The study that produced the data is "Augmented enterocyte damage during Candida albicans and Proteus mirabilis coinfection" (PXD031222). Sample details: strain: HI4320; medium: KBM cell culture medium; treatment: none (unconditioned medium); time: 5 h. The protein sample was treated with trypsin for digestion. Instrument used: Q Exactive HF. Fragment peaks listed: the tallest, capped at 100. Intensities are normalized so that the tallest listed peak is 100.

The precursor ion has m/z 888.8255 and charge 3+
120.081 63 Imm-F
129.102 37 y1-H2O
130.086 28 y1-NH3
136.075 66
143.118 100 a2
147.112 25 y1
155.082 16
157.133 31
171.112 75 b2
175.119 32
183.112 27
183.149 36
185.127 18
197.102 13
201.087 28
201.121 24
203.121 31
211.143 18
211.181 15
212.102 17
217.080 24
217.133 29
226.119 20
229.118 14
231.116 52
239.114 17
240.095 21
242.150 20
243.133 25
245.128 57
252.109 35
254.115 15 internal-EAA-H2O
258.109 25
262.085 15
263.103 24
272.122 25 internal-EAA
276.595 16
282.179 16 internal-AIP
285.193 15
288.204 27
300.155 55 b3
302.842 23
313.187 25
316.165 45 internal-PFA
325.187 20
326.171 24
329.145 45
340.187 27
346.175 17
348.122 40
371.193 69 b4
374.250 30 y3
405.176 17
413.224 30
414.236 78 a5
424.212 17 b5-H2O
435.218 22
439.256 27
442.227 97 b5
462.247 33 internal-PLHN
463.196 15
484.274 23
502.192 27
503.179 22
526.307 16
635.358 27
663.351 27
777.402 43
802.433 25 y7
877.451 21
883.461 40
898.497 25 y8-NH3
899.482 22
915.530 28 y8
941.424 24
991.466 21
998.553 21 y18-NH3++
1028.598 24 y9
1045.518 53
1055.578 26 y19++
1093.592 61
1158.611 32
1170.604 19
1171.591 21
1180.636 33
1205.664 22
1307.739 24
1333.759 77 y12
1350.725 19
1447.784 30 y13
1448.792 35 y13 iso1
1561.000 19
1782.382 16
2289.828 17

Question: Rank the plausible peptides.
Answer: GIEAAIPFAPLHNPAHLIGIEEARK
Estimated confidence: 0.99

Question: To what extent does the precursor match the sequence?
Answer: theoretical_mz=888.8255; error=0.0 ppm.

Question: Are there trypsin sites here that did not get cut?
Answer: Total missed: 1 (after R24).

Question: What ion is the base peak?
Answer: The ion at m/z 143.118 is a2, corresponding to the first 2 residues (GI), charge 1+, minus CO.

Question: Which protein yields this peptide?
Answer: Acetate kinase (ackA, B4EZD9, Proteus mirabilis), residues 112 to 136.